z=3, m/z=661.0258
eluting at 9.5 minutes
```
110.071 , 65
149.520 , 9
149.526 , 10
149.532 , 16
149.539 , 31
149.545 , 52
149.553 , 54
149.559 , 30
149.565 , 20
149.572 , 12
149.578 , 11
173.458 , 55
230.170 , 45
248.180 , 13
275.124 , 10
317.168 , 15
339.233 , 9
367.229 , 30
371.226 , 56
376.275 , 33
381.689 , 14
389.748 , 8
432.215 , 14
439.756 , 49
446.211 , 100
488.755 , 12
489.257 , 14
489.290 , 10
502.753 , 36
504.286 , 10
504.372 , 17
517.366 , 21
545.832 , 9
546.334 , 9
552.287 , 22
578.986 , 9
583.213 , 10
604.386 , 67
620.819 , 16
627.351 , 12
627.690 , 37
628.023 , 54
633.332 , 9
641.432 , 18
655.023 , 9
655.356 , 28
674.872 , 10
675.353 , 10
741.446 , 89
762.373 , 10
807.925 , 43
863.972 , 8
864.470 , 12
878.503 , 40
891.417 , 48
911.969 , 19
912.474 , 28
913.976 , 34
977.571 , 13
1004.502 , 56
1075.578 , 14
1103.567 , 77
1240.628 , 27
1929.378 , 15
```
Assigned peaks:
immonium H	110.071
tag ion	230.170
int(HH)	275.124
b3²⁺	317.168
a1	339.233
b1	367.229
y3²⁺	371.226
y1	376.275
b4²⁺	381.689
y4²⁺	439.756
b5²⁺	446.211
y5²⁺	489.290
b6²⁺	502.753
b2	504.286
y6²⁺	545.832
y6²⁺ iso1	546.334
b7²⁺	552.287
y2	604.386
b8²⁺	620.819
b3	633.332
precursor-H2O³⁺	655.023
precursor-NH3³⁺	655.356
y8²⁺	674.872
y3	741.446
b4	762.373
y10²⁺	807.925
y4	878.503
b5	891.417
y5	977.571
b6	1004.502
a7	1075.578
b7	1103.567
b8	1240.628
Top hit: (tmt)-HHEEEIVHHK(succ)K(tmt) [90%]
Mods: a TMT 6/10/11-plex tag on the N-terminus, succinylation on K10 and a TMT 6/10/11-plex tag on K11
Calculated monoisotopic mass: 1980.0583 Da
Precursor mass error: -1.4 ppm
Explained intensity: 62%
Bonds covered: 10 of 10
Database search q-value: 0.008
From protein: ATPase inhibitor, mitochondrial (ATP5IF1, Q9UII2)
Stretches of unproven order: none

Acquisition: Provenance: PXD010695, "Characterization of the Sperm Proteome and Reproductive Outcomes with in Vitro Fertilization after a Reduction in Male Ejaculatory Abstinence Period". The specimen is from Homo sapiens. The sample: material: sperm from semen; clinical group: normal. Enzyme used for proteolysis: trypsin. Instrument: Orbitrap Fusion (fragmentation by HCD).